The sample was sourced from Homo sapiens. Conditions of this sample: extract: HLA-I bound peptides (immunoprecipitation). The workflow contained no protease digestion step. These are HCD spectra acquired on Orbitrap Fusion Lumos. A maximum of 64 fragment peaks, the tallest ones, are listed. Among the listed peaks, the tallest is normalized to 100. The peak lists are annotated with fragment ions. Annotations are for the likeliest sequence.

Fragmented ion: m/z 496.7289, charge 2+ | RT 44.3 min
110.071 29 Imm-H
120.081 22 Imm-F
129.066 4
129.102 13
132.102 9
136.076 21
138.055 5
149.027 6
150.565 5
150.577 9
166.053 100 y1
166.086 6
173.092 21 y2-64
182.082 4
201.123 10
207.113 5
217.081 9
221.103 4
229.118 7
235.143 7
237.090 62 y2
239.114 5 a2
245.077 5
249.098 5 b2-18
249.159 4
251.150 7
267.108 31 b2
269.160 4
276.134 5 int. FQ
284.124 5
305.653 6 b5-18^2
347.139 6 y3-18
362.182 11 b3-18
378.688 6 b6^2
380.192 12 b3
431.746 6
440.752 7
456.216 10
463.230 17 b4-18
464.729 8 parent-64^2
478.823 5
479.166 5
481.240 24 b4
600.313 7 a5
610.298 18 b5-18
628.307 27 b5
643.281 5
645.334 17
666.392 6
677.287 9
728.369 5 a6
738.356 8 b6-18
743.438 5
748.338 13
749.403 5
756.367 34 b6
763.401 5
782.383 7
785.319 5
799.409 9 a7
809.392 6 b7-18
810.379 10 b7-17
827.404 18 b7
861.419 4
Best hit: HELTFQAM[Oxidation]
ID confidence: 0.99
Modifications: oxidation on M8; Monoisotopic mass: 991.4433 Da; Mass error: -0.1 ppm; Bonds covered: 6 of 7; Precursor neutral mass: 991.443 Da